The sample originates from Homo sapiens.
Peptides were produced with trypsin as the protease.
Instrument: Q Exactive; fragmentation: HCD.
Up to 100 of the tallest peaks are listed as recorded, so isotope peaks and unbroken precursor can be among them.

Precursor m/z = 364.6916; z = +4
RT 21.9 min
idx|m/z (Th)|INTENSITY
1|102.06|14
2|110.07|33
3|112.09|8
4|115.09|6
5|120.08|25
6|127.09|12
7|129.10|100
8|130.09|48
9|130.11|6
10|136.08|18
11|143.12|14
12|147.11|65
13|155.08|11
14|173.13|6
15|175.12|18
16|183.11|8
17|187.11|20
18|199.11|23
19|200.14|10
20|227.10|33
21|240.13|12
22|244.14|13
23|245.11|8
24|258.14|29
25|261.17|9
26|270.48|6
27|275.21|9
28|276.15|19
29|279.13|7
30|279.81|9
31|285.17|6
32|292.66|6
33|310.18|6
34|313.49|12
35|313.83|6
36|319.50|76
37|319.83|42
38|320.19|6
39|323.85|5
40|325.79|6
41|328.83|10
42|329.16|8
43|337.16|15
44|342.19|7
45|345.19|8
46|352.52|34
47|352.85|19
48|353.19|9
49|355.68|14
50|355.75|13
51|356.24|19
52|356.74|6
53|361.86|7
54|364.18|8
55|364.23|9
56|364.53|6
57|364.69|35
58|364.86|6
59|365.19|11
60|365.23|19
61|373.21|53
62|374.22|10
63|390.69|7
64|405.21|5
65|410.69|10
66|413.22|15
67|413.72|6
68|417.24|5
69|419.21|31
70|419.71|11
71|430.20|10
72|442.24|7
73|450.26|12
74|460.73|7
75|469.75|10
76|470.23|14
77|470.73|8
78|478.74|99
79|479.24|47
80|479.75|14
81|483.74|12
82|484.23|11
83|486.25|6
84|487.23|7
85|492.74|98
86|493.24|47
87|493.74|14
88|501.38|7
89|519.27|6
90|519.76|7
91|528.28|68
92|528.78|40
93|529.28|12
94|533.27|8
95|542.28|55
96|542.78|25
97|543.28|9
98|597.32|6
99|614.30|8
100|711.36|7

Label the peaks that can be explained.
[(102.06, "imm(E)"), (110.07, "imm(H)"), (112.09, "imm(R-NH3)"), (120.08, "imm(F)"), (129.10, "y1-H2O+"), (130.09, "y1-NH3+"), (130.11, "y1-H2O+ iso1"), (147.11, "y1+"), (187.11, "y3++"), (244.14, "b2+"), (258.14, "y2-H2O+"), (276.15, "y2+"), (279.81, "b8+++"), (323.85, "y8+++"), (328.83, "b9+++"), (345.19, "a3+"), (361.86, "b10+++"), (364.69, "precursor++++"), (373.21, "y3+"), (374.22, "y3+ iso1"), (390.69, "b7++"), (410.69, "b8-NH3++"), (419.21, "b8++"), (419.71, "b8++ iso1"), (430.20, "b4+"), (483.74, "b9-H2O++"), (484.23, "b9-NH3++"), (487.23, "b5+"), (492.74, "b9++"), (493.24, "b9++ iso1"), (493.74, "b9++ iso2"), (533.27, "b10-H2O++"), (542.28, "b10++"), (542.78, "b10++ iso1"), (543.28, "b10++ iso2")]

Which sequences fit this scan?
* RSEGGHRGFVPEK | 99%